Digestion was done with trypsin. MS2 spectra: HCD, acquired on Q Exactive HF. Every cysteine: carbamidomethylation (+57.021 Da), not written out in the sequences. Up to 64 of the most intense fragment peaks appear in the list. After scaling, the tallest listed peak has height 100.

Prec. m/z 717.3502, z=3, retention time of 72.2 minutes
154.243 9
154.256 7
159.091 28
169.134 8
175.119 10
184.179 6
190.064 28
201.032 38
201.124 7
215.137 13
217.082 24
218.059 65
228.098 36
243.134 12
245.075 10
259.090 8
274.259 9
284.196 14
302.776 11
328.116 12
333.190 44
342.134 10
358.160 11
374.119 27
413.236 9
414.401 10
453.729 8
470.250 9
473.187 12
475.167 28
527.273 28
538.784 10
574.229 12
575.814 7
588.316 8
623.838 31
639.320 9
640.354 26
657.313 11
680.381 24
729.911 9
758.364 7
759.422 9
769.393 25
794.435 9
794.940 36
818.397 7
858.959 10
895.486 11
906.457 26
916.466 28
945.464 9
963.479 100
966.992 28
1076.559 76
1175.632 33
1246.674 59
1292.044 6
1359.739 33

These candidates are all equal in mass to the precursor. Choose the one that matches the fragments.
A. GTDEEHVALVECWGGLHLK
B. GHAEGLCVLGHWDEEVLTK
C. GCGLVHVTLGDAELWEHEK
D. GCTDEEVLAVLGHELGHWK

Which one? D, GCTDEEVLAVLGHELGHWK.

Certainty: 99%
Peak identities:
159.091 → immonium W
190.064 → a2
215.137 → EL-CO internal
217.082 → TD internal
218.059 → b2
243.134 → EL internal
245.075 → DE internal
259.090 → EE internal
284.196 → VLA internal
333.190 → y2
358.160 → EEV internal
374.119 → DEE internal
413.236 → EVLA internal
453.729 → y7^2
470.250 → y3
473.187 → DEEV internal
475.167 → TDEE internal
527.273 → y4
538.784 → y9^2
588.316 → y10^2
623.838 → y11^2
640.354 → y5
680.381 → y12^2
729.911 → y13^2
769.393 → y6
794.435 → y14^2
858.959 → y15^2
906.457 → y7
916.466 → y16^2
945.464 → y8-H2O
963.479 → y8
966.992 → y17^2
1076.559 → y9
1175.632 → y10
1246.674 → y11
1359.739 → y12